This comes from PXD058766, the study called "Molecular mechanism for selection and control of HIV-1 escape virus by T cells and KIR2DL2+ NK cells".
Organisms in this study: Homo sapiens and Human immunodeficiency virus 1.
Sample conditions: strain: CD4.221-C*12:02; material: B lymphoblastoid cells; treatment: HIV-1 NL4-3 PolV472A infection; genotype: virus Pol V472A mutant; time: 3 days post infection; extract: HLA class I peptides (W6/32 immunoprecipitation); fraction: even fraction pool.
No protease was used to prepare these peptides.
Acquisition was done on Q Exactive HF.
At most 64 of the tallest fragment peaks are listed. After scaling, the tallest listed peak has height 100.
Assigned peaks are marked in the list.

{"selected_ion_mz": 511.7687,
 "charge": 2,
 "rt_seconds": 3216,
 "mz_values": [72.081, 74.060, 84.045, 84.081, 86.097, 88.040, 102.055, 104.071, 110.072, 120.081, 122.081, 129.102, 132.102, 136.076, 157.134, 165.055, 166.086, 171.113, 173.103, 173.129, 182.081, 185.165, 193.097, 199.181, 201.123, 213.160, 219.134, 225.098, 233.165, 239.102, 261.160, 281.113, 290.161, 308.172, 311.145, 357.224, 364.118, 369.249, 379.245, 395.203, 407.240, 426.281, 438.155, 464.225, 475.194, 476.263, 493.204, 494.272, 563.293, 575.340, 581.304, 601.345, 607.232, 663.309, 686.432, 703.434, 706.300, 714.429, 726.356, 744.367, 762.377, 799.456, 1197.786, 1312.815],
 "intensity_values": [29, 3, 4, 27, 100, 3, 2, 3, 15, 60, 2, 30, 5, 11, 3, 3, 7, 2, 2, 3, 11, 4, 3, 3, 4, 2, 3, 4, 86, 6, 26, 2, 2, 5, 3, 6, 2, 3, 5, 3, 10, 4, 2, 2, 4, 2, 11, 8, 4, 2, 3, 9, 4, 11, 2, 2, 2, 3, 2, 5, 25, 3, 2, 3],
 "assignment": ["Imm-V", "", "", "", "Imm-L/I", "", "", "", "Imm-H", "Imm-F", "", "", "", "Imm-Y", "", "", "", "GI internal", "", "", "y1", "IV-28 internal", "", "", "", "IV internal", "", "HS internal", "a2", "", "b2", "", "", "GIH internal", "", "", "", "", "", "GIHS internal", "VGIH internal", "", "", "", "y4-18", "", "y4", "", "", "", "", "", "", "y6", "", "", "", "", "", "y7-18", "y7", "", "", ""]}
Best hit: FIVGIHSSY, probability 99%
Calculated monoisotopic mass: 1021.5233 Da
Intensity explained: 68%
Bonds covered: 4 of 8
Source protein: DENN domain-containing protein 4B (DENND4B, O75064)
Taxon: Homo sapiens